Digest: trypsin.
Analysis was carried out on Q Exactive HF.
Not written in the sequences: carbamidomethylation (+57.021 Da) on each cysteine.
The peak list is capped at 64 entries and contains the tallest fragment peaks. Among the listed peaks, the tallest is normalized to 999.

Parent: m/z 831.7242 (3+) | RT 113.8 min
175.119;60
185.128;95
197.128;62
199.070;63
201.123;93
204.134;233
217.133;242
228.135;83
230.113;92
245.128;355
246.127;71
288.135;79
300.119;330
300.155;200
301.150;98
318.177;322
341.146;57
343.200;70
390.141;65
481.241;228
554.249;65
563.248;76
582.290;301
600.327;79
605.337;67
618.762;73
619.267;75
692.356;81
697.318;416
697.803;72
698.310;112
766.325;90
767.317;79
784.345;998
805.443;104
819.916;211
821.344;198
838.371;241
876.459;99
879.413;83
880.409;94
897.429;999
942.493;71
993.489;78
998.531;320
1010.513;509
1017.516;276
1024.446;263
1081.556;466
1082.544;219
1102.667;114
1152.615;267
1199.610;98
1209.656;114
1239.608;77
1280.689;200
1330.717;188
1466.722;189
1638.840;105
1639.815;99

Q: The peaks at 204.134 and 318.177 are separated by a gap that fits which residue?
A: The spacing of 114.043 matches asparagine (N), whose residue mass is 114.043.

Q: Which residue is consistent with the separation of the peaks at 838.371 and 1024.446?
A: Gap 186.075: tryptophan (W), residue mass 186.079.

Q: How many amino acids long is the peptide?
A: 22 residues in total.

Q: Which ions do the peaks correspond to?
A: 185.128 = internal-AI | 201.123 = internal-LS | 204.134 = y2 | 228.135 = b2 | 230.113 = internal-SAA | 288.135 = internal-WT | 301.150 = y3-NH3 | 318.177 = y3 | 390.141 = internal-NQM(ox) | 481.241 = y4 | 582.290 = y5 | 697.318 = y6 | 766.325 = y7-H2O | 767.317 = y7-NH3 | 784.345 = y7 | 821.344 = b7-NH3 | 838.371 = b7 | 879.413 = y8-H2O | 880.409 = y8-NH3 | 897.429 = y8 | 993.489 = y9-NH3 | 1010.513 = y9 | 1024.446 = b8 | 1081.556 = y10 | 1239.608 = y12

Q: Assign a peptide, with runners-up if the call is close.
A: LNQM(ox)STFWTESAAILSDTYNGK
How sure: 99%

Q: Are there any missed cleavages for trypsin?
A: Count: 0.